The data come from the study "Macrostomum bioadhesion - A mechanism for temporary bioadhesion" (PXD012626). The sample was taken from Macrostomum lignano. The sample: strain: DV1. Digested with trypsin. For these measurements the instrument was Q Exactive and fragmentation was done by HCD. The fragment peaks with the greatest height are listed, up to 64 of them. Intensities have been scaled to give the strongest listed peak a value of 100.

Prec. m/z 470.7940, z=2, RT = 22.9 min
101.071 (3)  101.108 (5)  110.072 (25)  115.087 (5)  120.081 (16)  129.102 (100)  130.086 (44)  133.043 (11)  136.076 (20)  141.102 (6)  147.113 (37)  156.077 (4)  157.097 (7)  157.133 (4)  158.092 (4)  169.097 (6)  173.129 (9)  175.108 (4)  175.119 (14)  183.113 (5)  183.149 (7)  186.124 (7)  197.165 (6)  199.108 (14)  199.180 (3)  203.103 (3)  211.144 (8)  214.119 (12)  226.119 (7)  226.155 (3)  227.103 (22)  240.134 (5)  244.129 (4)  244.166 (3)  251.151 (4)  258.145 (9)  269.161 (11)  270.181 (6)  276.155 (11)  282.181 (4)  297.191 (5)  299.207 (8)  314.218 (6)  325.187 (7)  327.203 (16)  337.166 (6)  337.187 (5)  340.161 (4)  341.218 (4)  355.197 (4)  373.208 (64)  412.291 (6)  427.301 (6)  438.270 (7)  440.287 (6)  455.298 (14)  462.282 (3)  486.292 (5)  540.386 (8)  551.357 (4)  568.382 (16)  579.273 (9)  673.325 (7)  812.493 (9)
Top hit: KGGVLLPEK (almost certain, 99%)
Chemical formula: C43H77N11O12 | Calculated monoisotopic mass: 939.5753 Da | Precursor mass error: -2.0 ppm | Bonds covered: 6 of 8 | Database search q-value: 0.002 | Neutral mass: 939.573 Da | Specificity: one end was not made by the enzyme | Residues whose order the peaks leave open: G3-L5
Annotation:
101.071 (3)[?]  101.108 (5)[a1]  110.072 (25)[?]  115.087 (5)[?]  120.081 (16)[?]  129.102 (100)[y1-H2O]  130.086 (44)[y1-NH3]  133.043 (11)[?]  136.076 (20)[?]  141.102 (6)[?]  147.113 (37)[y1]  156.077 (4)[?]  157.097 (7)[?]  157.133 (4)[?]  158.092 (4)[?]  169.097 (6)[b2-NH3]  173.129 (9)[?]  175.108 (4)[?]  175.119 (14)[?]  183.113 (5)[?]  183.149 (7)[?]  186.124 (7)[b2]  197.165 (6)[?]  199.108 (14)[?]  199.180 (3)[?]  203.103 (3)[?]  211.144 (8)[?]  214.119 (12)[int. GGV]  226.119 (7)[b3-NH3]  226.155 (3)[?]  227.103 (22)[?]  240.134 (5)[?]  244.129 (4)[?]  244.166 (3)[?]  251.151 (4)[?]  258.145 (9)[y2-H2O]  269.161 (11)[?]  270.181 (6)[int. GVL]  276.155 (11)[y2]  282.181 (4)[?]  297.191 (5)[?]  299.207 (8)[?]  314.218 (6)[?]  325.187 (7)[b4-NH3]  327.203 (16)[int. GGVL]  337.166 (6)[?]  337.187 (5)[?]  340.161 (4)[?]  341.218 (4)[?]  355.197 (4)[y3-H2O]  373.208 (64)[y3]  412.291 (6)[?]  427.301 (6)[a5]  438.270 (7)[b5-NH3]  440.287 (6)[?]  455.298 (14)[b5]  462.282 (3)[precursor-NH3^2+]  486.292 (5)[y4]  540.386 (8)[a6]  551.357 (4)[b6-NH3]  568.382 (16)[b6]  579.273 (9)[?]  673.325 (7)[?]  812.493 (9)[y8]